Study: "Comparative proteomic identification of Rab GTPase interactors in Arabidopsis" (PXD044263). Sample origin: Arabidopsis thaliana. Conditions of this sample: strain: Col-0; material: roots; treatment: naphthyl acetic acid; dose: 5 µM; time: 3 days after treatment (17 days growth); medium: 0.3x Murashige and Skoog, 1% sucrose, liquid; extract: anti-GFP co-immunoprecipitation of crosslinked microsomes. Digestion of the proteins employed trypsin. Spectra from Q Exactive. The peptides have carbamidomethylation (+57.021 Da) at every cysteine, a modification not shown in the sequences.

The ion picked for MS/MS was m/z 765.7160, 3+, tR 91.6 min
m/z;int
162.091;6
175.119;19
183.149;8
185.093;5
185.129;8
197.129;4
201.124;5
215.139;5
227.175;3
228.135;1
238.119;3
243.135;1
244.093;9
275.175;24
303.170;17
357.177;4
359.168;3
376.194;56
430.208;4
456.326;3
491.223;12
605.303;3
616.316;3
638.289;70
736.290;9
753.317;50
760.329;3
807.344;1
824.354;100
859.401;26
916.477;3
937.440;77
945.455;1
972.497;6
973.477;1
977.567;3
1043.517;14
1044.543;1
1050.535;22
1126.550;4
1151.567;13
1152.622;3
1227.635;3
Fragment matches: y(1) at 175.12 | y(3) at 376.19 | y(4) at 491.22 | y(5) at 638.29 | y(6) at 753.32 | y(7) at 824.35 | y(8) at 937.44 | y(9) at 1050.54 | y(10) at 1151.57 | b(5) at 616.32 | b(7) at 859.40 | b(7)^2+ at 430.21 | b(8) at 972.50 | b(9) at 1043.52 | y(3)-NH3 at 359.17 | y(6)-NH3 at 736.29 | y(17)-H2O^2+ at 945.46 | b(10)-H2O at 1126.55 | LA internal at 185.13 | TL-H2O internal at 197.13 | TL internal at 215.14 | LL internal at 227.18 | IN internal at 228.14 | EL internal at 243.14 | NE internal at 244.09 | INE internal at 357.18
Interpretation: VKCDINELATTLLADFDSNR [confident]
Modified residues: only the fixed ones | Formula: C97H159N27O35S | Precursor error: +2.1 ppm | Observed mass: 2294.126 Da | Residues the ladder does not order: V1-I5, N6-E7, S18-N19